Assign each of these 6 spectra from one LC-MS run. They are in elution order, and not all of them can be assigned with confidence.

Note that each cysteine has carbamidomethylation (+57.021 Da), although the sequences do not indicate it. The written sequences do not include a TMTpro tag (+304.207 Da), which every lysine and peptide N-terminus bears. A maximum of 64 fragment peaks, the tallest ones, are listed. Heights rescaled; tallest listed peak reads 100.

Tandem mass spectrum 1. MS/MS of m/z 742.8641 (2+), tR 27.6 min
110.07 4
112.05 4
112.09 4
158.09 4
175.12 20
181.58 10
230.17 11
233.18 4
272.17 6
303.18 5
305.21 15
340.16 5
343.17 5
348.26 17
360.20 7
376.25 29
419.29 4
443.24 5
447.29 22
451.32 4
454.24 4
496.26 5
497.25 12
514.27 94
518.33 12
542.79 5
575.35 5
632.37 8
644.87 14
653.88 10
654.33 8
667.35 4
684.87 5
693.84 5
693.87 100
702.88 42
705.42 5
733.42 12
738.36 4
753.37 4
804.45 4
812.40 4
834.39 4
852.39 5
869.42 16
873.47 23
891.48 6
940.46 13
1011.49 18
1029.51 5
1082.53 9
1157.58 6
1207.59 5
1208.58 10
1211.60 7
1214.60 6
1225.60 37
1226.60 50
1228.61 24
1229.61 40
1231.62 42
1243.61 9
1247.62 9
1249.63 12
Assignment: AAAGGTAS[+79.9663]PGGGAR (prob. 0.99)
Calculated monoisotopic mass: 1483.7105 Da | Bond coverage: 11 of 13 | Species: Homo sapiens | Neutral mass: 1483.714 Da | Stretches of unproven order: P9-G10, G12-A13
Annotation: 175.12 is y1 | 303.18 is y3 | 360.20 is y4 | 514.27 is y6 | 376.25 is b1 | 447.29 is b2 | 518.33 is b3 | 575.35 is b4 | 632.37 is b5 | 733.42 is b6 | 804.45 is b7 | 158.09 is y1-NH3 | 343.17 is y4-NH3 | 497.25 is y6-NH3 | 654.33 is y8-H3PO4 | 812.40 is y10-H3PO4 | 869.42 is y11-H3PO4 | 940.46 is y12-H3PO4 | 1011.49 is y13-H3PO4 | 873.47 is b8-H3PO4 | 348.26 is a1 | 419.29 is a2 | 705.42 is a6 | 693.87 is parent-H3PO4++ | 340.16 is internal-PGGGA | 112.09 is imm R-NH3 | 305.21 is tag ion

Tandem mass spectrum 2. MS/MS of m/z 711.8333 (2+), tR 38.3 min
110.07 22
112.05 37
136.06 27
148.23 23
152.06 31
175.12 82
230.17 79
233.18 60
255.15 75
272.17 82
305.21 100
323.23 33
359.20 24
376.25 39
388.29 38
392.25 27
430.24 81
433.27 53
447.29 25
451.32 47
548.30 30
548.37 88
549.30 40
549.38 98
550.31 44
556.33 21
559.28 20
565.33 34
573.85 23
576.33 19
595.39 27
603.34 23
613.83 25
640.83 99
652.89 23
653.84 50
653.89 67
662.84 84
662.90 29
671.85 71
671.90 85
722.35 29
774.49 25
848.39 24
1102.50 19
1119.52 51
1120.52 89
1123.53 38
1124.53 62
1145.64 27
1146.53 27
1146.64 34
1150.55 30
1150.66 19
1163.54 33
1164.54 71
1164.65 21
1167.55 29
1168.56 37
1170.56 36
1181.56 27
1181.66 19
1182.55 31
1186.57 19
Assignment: QTS[+79.9663]YEASPR (prob. 0.70); alternatively QT[+79.9663]SYEASPR (prob. 0.25)
Species: Homo sapiens | Neutral mass: 1421.652 Da
Annotation, assuming the first: 175.12 is y1 | 272.17 is y2 | 359.20 is y3 | 430.24 is y4 | 559.28 is y5 | 722.35 is y6 | 433.27 is b1 | 255.15 is y2-NH3 | 603.34 is b3-H3PO4 | 662.84 is parent-H3PO4++ | 305.21 is tag ion

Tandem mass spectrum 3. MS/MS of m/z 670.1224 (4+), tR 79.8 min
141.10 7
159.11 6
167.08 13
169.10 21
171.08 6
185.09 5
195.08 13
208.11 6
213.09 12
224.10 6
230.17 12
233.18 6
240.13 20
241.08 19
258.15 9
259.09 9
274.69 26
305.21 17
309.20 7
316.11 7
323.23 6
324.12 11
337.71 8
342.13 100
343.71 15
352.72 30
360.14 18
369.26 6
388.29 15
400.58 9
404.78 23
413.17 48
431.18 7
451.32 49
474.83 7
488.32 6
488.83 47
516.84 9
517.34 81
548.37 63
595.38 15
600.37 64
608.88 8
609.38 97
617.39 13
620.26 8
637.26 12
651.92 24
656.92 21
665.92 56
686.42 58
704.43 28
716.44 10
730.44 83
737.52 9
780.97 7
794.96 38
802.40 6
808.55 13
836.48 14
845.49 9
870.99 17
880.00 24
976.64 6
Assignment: KAPAGPSLEETSVSS[+79.9663]PK (prob. 0.98)
Calculated monoisotopic mass: 2676.4557 Da | Bond coverage: 12 of 16 | Species: Homo sapiens | Neutral mass: 2676.460 Da | Stretches of unproven order: P3-A4, P6-S7, S12-V13, S14-S15
Annotation: 451.32 is y1 | 548.37 is y2 | 274.69 is y2++ | 802.40 is y4 | 737.52 is b1 | 369.26 is b1++ | 808.55 is b2 | 404.78 is b2++ | 976.64 is b4 | 488.83 is b4++ | 517.34 is b5++ | 609.38 is b7++ | 665.92 is b8++ | 730.44 is b9++ | 794.96 is b10++ | 845.49 is b11++ | 617.39 is y3-H3PO4 | 309.20 is y3-H3PO4++ | 704.43 is y4-H3PO4 | 352.72 is y4-H3PO4++ | 600.37 is b7-H2O++ | 656.92 is b8-H2O++ | 836.48 is b11-H2O++ | 880.00 is b12-H2O++ | 141.10 is internal-AP-CO | 167.08 is internal-PS-H2O | 169.10 is internal-AP | 185.09 is internal-PS | 240.13 is internal-APA | 241.08 is internal-EE-H2O | 259.09 is internal-EE | 342.13 is internal-EET-H2O | 360.14 is internal-EET | 305.21 is tag ion

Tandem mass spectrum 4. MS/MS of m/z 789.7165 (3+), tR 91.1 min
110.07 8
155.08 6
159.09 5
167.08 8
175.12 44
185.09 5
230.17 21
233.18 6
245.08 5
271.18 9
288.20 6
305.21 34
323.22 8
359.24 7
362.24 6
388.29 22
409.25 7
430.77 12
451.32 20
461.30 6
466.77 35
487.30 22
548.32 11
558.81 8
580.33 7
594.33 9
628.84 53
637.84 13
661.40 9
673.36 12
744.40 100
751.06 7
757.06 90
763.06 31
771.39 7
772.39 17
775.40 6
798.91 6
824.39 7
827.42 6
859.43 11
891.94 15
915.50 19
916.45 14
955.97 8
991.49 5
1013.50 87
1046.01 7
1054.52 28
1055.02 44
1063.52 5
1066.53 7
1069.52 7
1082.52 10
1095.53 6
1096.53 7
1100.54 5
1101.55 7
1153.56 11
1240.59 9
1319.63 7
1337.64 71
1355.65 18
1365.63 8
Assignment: GWLRDPSAS[+79.9663]PGDAGEQAIR (prob. 0.99)
Calculated monoisotopic mass: 2366.1341 Da | Bond coverage: 16 of 18 | Species: Homo sapiens | Neutral mass: 2366.128 Da | Stretches of unproven order: P6-S7, G14-E15
Annotation: 175.12 is y1 | 288.20 is y2 | 359.24 is y3 | 487.30 is y4 | 673.36 is y6 | 744.40 is y7 | 859.43 is y8 | 916.45 is y9 | 1013.50 is y10 | 362.24 is b1 | 548.32 is b2 | 661.40 is b3 | 409.25 is b4++ | 466.77 is b5++ | 558.81 is b7++ | 594.33 is b8++ | 271.18 is y2-NH3 | 1082.52 is y11-H3PO4 | 1153.56 is y12-H3PO4 | 1240.59 is y13-H3PO4 | 915.50 is b5-NH3 | 628.84 is b9-H3PO4++ | 798.91 is b13-H3PO4++ | 827.42 is b14-H3PO4++ | 891.94 is b15-H3PO4++ | 955.97 is b16-H3PO4++ | 991.49 is b17-H3PO4++ | 757.06 is parent-H3PO4+++ | 155.08 is internal-PG | 167.08 is internal-PS-H2O | 185.09 is internal-PS | 159.09 is imm W | 305.21 is tag ion

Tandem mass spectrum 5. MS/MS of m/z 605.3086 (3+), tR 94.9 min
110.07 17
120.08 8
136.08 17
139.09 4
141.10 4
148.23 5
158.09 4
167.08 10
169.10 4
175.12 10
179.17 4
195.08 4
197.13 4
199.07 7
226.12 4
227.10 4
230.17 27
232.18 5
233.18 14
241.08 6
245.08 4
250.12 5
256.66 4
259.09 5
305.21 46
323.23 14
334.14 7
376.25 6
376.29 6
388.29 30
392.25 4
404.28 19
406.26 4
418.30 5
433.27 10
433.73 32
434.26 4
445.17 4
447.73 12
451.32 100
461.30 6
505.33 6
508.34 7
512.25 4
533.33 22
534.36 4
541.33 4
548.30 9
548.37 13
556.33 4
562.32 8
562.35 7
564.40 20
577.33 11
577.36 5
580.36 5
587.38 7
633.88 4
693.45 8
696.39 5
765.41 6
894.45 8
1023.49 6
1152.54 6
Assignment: VEYS[+79.9663]EEELK (prob. 0.99)
Calculated monoisotopic mass: 1812.9044 Da | Bond coverage: 6 of 8 | Species: Homo sapiens | Neutral mass: 1812.904 Da | Stretches of unproven order: S4-E6
Annotation: 451.32 is y1 | 564.40 is y2 | 693.45 is y3 | 404.28 is b1 | 533.33 is b2 | 696.39 is b3 | 765.41 is b4-H3PO4 | 894.45 is b5-H3PO4 | 1023.49 is b6-H3PO4 | 1152.54 is b7-H3PO4 | 376.29 is a1 | 505.33 is a2 | 136.08 is imm Y | 305.21 is tag ion

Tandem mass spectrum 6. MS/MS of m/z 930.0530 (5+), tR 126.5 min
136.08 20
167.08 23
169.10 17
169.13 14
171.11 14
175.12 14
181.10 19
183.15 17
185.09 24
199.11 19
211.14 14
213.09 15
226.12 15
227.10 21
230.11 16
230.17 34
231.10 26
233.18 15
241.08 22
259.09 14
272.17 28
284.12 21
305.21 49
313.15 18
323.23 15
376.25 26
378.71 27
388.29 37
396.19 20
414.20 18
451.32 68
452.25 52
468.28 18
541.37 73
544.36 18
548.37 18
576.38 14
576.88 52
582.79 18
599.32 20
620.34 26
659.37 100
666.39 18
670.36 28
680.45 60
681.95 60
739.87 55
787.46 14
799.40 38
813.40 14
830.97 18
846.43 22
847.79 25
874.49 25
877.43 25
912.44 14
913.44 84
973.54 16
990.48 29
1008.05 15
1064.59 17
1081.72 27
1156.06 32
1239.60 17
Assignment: YMAENPTAGVVQEEEEDNLEYDS[+79.9663]DGNPIAPTKK (prob. 0.50); alternatively YMAENPTAGVVQEEEEDNLEY[+79.9663]DSDGNPIAPTKK (prob. 0.20); alternatively YMAENPT[+79.9663]AGVVQEEEEDNLEYDSDGNPIAPTKK (prob. 0.15)
Species: Homo sapiens | Neutral mass: 4645.229 Da
Annotation, assuming the first: 451.32 is y1 | 1081.72 is y4 | 541.37 is y4++ | 576.88 is y5++ | 681.95 is y7++ | 468.28 is b1 | 599.32 is b2 | 670.36 is b3 | 799.40 is b4 | 913.44 is b5 | 1239.60 is b9 | 230.11 is internal-TAG | 313.15 is internal-NPT | 136.08 is imm Y | 305.21 is tag ion

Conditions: Source organism: Homo sapiens. The proteins were cleaved with trypsin. Acquired on Orbitrap Fusion Lumos with HCD.